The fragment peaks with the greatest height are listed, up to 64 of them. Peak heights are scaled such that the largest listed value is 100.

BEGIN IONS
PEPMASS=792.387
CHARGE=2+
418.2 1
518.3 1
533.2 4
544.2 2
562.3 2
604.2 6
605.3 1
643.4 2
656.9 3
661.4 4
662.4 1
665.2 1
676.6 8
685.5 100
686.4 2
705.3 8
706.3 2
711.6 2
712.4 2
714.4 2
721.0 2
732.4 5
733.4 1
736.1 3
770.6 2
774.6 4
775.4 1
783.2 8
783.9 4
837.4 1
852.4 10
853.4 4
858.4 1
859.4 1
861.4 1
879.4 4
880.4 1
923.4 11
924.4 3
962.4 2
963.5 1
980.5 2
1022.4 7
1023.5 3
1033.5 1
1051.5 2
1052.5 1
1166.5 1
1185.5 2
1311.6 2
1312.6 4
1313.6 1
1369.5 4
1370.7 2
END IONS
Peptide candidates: {"ITPSYVAFTADNER": "99%"}
Mods: none; Matched intensity: 78%; Backbone bonds with an ion: 9 of 13; Neutral mass: 1582.759 Da
Peak annotations: [(685.5, "y12 2+"), (923.4, "y8"), (852.4, "y7"), (783.2, "prec-H2O 2+"), (705.3, "y6"), (1022.4, "y9"), (604.2, "y5"), (732.4, "b7"), (1369.5, "y12"), (853.4, "y7 M+1"), (879.4, "b8"), (533.2, "y4"), (661.4, "b6"), (1023.5, "y9 M+1"), (924.4, "y8 M+1"), (736.1, "y13 2+"), (1051.5, "b10"), (706.3, "y6 M+1"), (1370.7, "y12 M+1"), (980.5, "b9"), (880.4, "b8 M+1"), (418.2, "y3"), (1052.5, "b10 M+1"), (733.4, "b7 M+1"), (662.4, "b6 M+1"), (605.3, "y5 M+1"), (1166.5, "b11")]

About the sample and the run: organism=Magallana gigas. Conditions of this sample: material: gill mitochondria; extract: phosphoprotein-enriched mitochondrial proteins. Protease for the digest: trypsin. Fragment tolerance: 0.5 m/z.